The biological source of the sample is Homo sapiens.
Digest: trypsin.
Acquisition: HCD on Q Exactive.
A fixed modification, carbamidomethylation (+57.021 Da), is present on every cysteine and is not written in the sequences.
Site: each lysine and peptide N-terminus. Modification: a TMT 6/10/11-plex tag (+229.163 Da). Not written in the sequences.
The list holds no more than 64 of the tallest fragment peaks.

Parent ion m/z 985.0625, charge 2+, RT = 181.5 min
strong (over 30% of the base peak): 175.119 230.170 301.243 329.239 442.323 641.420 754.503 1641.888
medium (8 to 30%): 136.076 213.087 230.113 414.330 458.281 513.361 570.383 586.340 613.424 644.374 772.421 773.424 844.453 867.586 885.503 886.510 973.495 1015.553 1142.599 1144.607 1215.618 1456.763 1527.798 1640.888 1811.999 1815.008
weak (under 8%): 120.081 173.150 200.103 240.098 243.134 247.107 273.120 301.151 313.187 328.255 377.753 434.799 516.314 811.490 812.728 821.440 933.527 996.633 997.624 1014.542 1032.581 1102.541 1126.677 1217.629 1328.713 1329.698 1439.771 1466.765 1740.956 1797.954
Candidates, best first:
- VLAGALLEEAEQLLDR [confident]
Modifications: only the fixed ones
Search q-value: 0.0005
Source protein: T-complex protein 1 subunit epsilon (CCT5, P48643)
Organism: Homo sapiens
Explained peaks: 230.170 -> intact tag, 329.239 -> b1, 301.243 -> a1, 175.119 -> y1, 442.323 -> b2, 641.420 -> b5, 754.503 -> b6, 1641.888 -> y15 M+1, 513.361 -> b3, 570.383 -> b4, 1640.888 -> y15, 844.453 -> y7, 1527.798 -> y14, 1456.763 -> y13, 867.586 -> b7, 644.374 -> y5, 973.495 -> y8, 414.330 -> a2, 1215.618 -> y10, 613.424 -> a5, 1328.713 -> y11, 243.134 -> LE internal, 996.633 -> b8, 1102.541 -> y9, 200.103 -> AGA internal, 516.314 -> y4, 273.120 -> y2-NH3, 313.187 -> LAGA internal